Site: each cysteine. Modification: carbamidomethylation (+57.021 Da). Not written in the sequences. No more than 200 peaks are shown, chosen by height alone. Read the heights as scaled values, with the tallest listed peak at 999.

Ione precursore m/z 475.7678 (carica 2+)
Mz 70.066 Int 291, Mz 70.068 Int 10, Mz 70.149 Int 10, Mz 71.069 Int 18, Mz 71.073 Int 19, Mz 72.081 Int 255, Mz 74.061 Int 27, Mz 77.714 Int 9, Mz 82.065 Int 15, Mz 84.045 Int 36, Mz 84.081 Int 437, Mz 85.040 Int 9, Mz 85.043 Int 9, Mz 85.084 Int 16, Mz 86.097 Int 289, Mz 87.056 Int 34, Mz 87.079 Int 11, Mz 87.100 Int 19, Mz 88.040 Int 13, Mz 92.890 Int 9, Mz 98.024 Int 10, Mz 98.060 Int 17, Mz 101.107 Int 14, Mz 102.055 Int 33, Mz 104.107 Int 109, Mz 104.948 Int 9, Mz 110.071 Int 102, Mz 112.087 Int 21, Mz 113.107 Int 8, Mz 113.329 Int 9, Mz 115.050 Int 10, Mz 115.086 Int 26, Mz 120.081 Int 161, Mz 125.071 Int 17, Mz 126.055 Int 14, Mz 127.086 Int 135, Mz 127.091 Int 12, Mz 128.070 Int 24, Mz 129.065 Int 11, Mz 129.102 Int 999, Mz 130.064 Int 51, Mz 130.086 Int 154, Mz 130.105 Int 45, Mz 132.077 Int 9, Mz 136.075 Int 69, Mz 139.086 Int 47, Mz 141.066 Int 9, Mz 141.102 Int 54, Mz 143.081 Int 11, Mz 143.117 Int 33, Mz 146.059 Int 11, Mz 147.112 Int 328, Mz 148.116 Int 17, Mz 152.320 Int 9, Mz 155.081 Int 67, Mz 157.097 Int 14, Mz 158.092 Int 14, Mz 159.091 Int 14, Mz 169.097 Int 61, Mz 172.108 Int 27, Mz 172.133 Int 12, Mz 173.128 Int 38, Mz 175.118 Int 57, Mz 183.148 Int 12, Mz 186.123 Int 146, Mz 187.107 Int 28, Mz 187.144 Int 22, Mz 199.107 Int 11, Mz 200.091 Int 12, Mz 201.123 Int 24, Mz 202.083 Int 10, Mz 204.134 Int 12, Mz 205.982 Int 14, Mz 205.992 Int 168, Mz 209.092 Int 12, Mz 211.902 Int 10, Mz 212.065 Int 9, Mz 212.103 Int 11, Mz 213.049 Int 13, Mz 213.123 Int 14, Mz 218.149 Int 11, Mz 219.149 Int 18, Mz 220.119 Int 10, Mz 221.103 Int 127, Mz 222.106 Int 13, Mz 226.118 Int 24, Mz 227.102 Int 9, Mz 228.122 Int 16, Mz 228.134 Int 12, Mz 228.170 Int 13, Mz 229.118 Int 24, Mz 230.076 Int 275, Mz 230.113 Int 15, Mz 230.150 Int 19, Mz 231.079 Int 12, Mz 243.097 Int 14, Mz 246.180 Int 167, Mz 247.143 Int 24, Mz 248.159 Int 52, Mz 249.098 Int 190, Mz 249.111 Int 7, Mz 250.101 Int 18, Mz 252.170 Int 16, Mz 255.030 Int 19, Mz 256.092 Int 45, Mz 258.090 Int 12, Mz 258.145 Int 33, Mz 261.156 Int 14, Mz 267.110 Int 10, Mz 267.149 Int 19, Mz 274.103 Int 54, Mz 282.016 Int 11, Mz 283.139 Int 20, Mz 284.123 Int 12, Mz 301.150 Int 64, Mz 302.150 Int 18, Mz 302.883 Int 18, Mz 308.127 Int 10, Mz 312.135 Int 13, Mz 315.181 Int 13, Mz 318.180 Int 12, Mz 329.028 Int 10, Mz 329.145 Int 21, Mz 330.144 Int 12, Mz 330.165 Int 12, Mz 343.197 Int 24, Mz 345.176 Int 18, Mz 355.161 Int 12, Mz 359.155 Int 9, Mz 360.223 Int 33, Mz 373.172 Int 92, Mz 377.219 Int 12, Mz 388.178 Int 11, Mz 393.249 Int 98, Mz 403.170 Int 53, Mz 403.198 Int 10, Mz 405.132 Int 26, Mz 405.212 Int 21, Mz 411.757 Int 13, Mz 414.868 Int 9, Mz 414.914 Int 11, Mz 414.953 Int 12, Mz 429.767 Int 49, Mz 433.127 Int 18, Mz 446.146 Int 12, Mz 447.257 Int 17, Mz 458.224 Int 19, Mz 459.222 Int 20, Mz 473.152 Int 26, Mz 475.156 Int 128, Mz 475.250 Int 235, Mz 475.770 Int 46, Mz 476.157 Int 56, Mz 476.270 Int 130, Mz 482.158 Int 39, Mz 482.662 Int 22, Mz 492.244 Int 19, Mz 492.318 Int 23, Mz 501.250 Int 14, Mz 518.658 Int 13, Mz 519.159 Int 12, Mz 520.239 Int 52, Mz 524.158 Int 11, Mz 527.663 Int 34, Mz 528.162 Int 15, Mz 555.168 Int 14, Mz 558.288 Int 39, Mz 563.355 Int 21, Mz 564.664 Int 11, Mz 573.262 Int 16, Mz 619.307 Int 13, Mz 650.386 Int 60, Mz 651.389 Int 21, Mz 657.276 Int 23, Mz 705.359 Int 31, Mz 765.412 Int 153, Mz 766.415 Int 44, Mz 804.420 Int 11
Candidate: GKDSAVFVK (near certain)
Modified residues: none
Molecular formula: C43H71N11O13
Theoretical neutral mass: 949.5233 Da
Error: -2.3 ppm
Intensity explained: 45%
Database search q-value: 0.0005
Protein's organism: Mus musculus
Order taken from the database: none
Fragment assignments: [(129.102, "y(1)-H2O"), (84.081, "immonium K-NH3"), (147.112, "y(1)"), (72.081, "immonium V"), (246.180, "y(2)"), (120.081, "immonium F"), (130.086, "y(1)-NH3"), (765.412, "y(7)"), (186.123, "b(2)"), (393.249, "y(3)"), (373.172, "internal DSAV"), (301.150, "b(3)"), (169.097, "b(2)-NH3"), (650.386, "y(6)"), (274.103, "internal DSA"), (475.770, "p++"), (130.105, "y(1)-H2O iso1"), (256.092, "internal DSA-H2O"), (766.415, "y(7) iso1"), (558.288, "b(6)"), (258.145, "internal SAV"), (705.359, "b(7)"), (492.318, "y(4)"), (651.389, "y(6) iso1"), (405.212, "internal SAVF"), (563.355, "y(5)"), (459.222, "b(5)"), (283.139, "b(3)-H2O"), (302.150, "b(3) iso1"), (148.116, "y(1) iso1"), (447.257, "y(8)++"), (85.084, "immonium K-NH3 iso1"), (230.113, "b(5)++"), (101.107, "immonium K"), (88.040, "immonium D"), (228.170, "y(2)-H2O"), (318.180, "internal AVF"), (284.123, "b(3)-NH3"), (804.420, "b(8)"), (388.178, "b(4)")]

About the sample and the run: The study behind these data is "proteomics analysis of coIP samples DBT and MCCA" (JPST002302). Sampled organism(s): Mus musculus. Sample conditions: genotype: wild type; treatment: anti-MCCA antibody pull-down. Protein cleavage by trypsin. The instrument was Q Exactive, and the fragmentation method was HCD.